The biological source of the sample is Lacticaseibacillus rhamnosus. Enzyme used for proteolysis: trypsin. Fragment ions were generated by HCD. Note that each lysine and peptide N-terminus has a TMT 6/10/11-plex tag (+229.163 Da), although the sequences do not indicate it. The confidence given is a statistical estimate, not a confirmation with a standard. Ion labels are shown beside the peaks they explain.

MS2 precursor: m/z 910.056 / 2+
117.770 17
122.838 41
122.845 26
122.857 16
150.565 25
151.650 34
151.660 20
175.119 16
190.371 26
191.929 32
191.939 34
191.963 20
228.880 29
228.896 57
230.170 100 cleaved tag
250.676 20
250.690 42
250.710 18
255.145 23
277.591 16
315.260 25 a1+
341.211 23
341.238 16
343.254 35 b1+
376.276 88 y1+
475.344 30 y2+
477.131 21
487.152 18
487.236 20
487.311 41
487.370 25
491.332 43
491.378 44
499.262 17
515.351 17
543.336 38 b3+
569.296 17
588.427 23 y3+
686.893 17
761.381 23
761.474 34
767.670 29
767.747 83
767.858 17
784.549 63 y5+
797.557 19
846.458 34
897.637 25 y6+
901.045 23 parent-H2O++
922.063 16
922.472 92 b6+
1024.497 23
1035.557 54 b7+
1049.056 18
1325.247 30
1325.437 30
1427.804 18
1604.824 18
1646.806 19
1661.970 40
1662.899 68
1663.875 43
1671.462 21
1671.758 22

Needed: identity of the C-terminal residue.
Lysine, written K.

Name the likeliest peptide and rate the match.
{"IAEYTDLPVIVK": 0.99}

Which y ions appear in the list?
y1, y2, y3, y5 and y6.

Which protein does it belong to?
L-lactate oxidase (BWR10_11275, A0AAX0JZX3), residues 229 to 240 (other genes whose proteins hold it: 2).

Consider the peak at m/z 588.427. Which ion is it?
The m/z 588.427 peak is y3+, meaning the last 3 residues (IVK), charge 1+.